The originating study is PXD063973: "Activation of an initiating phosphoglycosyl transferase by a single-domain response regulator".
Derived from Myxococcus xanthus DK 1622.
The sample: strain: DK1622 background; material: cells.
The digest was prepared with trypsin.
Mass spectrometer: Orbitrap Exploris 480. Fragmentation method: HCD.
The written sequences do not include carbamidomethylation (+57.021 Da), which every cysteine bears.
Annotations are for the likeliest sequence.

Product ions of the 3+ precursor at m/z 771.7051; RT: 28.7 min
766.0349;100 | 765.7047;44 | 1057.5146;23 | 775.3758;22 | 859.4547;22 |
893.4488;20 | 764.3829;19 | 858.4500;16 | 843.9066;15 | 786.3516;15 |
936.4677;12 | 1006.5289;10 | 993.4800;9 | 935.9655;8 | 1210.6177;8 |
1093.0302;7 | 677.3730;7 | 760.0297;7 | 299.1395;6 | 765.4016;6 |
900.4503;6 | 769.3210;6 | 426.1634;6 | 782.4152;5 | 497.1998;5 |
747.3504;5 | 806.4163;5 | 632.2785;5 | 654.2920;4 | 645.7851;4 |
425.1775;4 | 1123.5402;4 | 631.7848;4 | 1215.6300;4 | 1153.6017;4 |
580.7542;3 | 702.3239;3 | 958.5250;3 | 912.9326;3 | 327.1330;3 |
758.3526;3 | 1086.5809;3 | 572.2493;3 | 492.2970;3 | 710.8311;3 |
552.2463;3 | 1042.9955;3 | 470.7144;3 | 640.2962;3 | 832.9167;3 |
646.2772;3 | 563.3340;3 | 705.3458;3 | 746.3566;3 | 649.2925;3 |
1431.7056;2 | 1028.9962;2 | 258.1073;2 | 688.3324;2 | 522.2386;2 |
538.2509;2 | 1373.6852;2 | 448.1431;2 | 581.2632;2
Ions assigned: nothing assigned
Putative IDs: unidentified
Observed mass: 2312.093 Da